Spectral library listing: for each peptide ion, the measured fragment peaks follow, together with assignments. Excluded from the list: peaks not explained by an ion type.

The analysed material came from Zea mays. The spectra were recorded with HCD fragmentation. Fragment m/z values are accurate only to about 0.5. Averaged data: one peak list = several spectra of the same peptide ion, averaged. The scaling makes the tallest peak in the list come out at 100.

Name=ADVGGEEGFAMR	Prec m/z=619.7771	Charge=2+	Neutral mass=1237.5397
│ M/Z │ Height [%] │ label │
│ 157.1 │ 5 │ y1-H2O │
│ 159.1 │ 7 │ a2 │
│ 175.2 │ 9 │ y1 │
│ 187.1 │ 20 │ b2 │
│ 258.2 │ 3 │ a3 │
│ 286.2 │ 3 │ b3 │
│ 289.2 │ 2 │ y2-NH3 │
│ 306.2 │ 4 │ y2 │
│ 315.2 │ 3 │ a4 │
│ 343.2 │ 4 │ b4 │
│ 360.2 │ 2 │ y3-NH3 │
│ 377.3 │ 8 │ y3 │
│ 524.4 │ 5 │ y4 │
│ 529.3 │ 2 │ b6 │
│ 581.4 │ 30 │ y5 │
│ 582.4 │ 6 │ y5 isotope │
│ 692.4 │ 3 │ y6-H2O │
│ 710.4 │ 29 │ y6 │
│ 711.4 │ 7 │ y6 isotope │
│ 821.5 │ 2 │ y7-H2O │
│ 839.5 │ 11 │ y7 │
│ 840.5 │ 3 │ y7 isotope │
│ 896.5 │ 35 │ y8 │
│ 897.5 │ 10 │ y8 isotope │
│ 935.5 │ 4 │ y9-H2O │
│ 953.5 │ 100 │ y9 │
│ 954.5 │ 30 │ y9 isotope │
│ 1052.6 │ 9 │ y10 │
│ 1053.6 │ 4 │ y10 isotope │
//
Probability correct: 99%

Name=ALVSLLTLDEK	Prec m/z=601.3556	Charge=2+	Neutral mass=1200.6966
│ M/Z │ Height [%] │ label │
│ 147.1 │ 24 │ y1 │
│ 157.1 │ 100 │ a2 │
│ 185.2 │ 97 │ b2 │
│ 258.2 │ 18 │ y2-H2O │
│ 276.2 │ 22 │ y2 │
│ 284.2 │ 17 │ b3 │
│ 353.3 │ 15 │ b4-H2O │
│ 391.3 │ 22 │ y3 │
│ 466.4 │ 15 │ b5-H2O │
│ 504.4 │ 25 │ y4 │
│ 605.4 │ 45 │ y5 │
│ 606.5 │ 19 │ y5 isotope │
│ 718.5 │ 43 │ y6 │
│ 831.6 │ 29 │ y7 │
│ 918.6 │ 87 │ y8 │
│ 919.7 │ 24 │ y8 isotope │
│ 1017.6 │ 47 │ y9 │
│ 1018.6 │ 13 │ y9 isotope │
//
Probability correct: 99%

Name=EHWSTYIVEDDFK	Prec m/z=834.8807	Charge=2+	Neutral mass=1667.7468
│ M/Z │ Height [%] │ label │
│ 130.2 │ 10 │ y1-NH3 │
│ 147.2 │ 22 │ y1 │
│ 159.2 │ 14 │ W immonium │
│ 239.1 │ 8 │ a2 │
│ 249.1 │ 100 │ b2-H2O │
│ 267.1 │ 99 │ b2 │
│ 294.2 │ 39 │ y2 │
│ 391.3 │ 8 │ y3-H2O │
│ 409.3 │ 16 │ y3 │
│ 435.3 │ 17 │ b3-H2O │
│ 453.2 │ 52 │ b3 │
│ 454.2 │ 9 │ b3 isotope │
│ 522.3 │ 9 │ b4-H2O │
│ 524.3 │ 25 │ y4 │
│ 525.2 │ 8 │ y4 isotope │
│ 540.4 │ 8 │ b4 │
│ 623.4 │ 10 │ b5-H2O │
│ 635.4 │ 9 │ y5-H2O │
│ 641.3 │ 8 │ b5 │
│ 653.4 │ 28 │ y5 │
│ 654.4 │ 8 │ y5 isotope │
│ 752.4 │ 31 │ y6 │
│ 753.4 │ 12 │ y6 isotope │
│ 770.6 │ 16 │ y12++ │
│ 786.4 │ 12 │ b6-H2O │
│ 825.8 │ 10 │ parent-H2O++ │
│ 865.5 │ 22 │ y7 │
│ 917.5 │ 8 │ b7 │
│ 1028.6 │ 24 │ y8 │
│ 1029.6 │ 9 │ y8 isotope │
│ 1129.6 │ 22 │ y9 │
│ 1130.6 │ 11 │ y9 isotope │
│ 1216.7 │ 48 │ y10 │
│ 1217.6 │ 23 │ y10 isotope │
│ 1402.7 │ 47 │ y11 │
│ 1403.7 │ 33 │ y11 isotope │
//
Probability correct: 99%

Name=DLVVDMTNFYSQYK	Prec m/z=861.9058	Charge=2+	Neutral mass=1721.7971
│ M/Z │ Height [%] │ label │
│ 328.3 │ 100 │ b3 │
│ 508.3 │ 9 │ y4-NH3 │
│ 542.3 │ 10 │ b5 │
│ 688.4 │ 45 │ y5 │
│ 689.4 │ 20 │ y5 isotope │
│ 835.5 │ 24 │ y6 │
│ 949.5 │ 30 │ y7 │
│ 950.5 │ 18 │ y7 isotope │
│ 1050.6 │ 42 │ y8 │
│ 1164.7 │ 5 │ y9-NH3 │
│ 1181.6 │ 32 │ y9 │
│ 1182.6 │ 22 │ y9 isotope │
│ 1279.6 │ 11 │ y10-NH3 │
│ 1296.7 │ 66 │ y10 │
│ 1297.6 │ 57 │ y10 isotope │
│ 1395.7 │ 46 │ y11 │
│ 1396.7 │ 46 │ y11 isotope │
//
Probability correct: 99%

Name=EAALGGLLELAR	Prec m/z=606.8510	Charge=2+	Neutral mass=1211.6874
│ M/Z │ Height [%] │ label │
│ 157.2 │ 6 │ y1-H2O │
│ 173.1 │ 11 │ a2 │
│ 175.1 │ 8 │ y1 │
│ 183.2 │ 7 │ b2-H2O │
│ 201.2 │ 18 │ b2 │
│ 228.2 │ 3 │ y2-H2O │
│ 229.1 │ 4 │ y2-NH3 │
│ 246.2 │ 4 │ y2 │
│ 254.1 │ 6 │ b3-H2O │
│ 272.2 │ 19 │ b3 │
│ 359.3 │ 9 │ y3 │
│ 367.3 │ 3 │ b4-H2O │
│ 424.3 │ 3 │ b5-H2O │
│ 425.3 │ 26 │ b5-NH3 │
│ 426.4 │ 8 │ b5-NH3 isotope │
│ 481.3 │ 6 │ b6-H2O │
│ 488.4 │ 11 │ y4 │
│ 583.4 │ 2 │ y5-H2O │
│ 601.5 │ 19 │ y5 │
│ 602.5 │ 4 │ y5 isotope │
│ 714.6 │ 6 │ y6 │
│ 771.6 │ 24 │ y7 │
│ 772.5 │ 4 │ y7 isotope │
│ 828.6 │ 100 │ y8 │
│ 829.6 │ 24 │ y8 isotope │
│ 836.5 │ 3 │ b9-H2O │
│ 941.7 │ 24 │ y9 │
│ 942.7 │ 8 │ y9 isotope │
│ 1012.7 │ 14 │ y10 │
│ 1013.7 │ 4 │ y10 isotope │
//
Probability correct: 99%